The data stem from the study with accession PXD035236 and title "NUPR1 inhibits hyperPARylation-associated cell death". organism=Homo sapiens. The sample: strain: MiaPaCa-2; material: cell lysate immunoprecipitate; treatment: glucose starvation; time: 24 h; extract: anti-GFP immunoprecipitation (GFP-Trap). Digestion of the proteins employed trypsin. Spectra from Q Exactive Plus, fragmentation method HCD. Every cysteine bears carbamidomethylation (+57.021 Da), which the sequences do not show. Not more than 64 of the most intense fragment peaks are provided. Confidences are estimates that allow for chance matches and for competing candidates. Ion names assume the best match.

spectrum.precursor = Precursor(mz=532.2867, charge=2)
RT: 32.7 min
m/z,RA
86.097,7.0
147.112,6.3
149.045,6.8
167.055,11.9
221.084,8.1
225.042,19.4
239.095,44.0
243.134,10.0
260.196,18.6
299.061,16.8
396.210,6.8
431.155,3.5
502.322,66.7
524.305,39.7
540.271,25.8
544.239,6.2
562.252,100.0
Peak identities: immonium L/I (86.10); y1 (147.11); internal EL (243.13); y2 (260.20); y4 (502.32); b5-H2O (544.24); b5 (562.25)
Candidates:
1) FGVEELELK 0.90
Mods: none
Formula: C49H78N10O16
Error: -0.8 ppm
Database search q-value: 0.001
Protein match: Protocadherin gamma-A2 (PCDHGA2, Q9Y5H1)
Protein positions: 133-141
Precursor neutral mass: 1062.559 Da
Order not shown by the fragments: F1-E5, L6-E7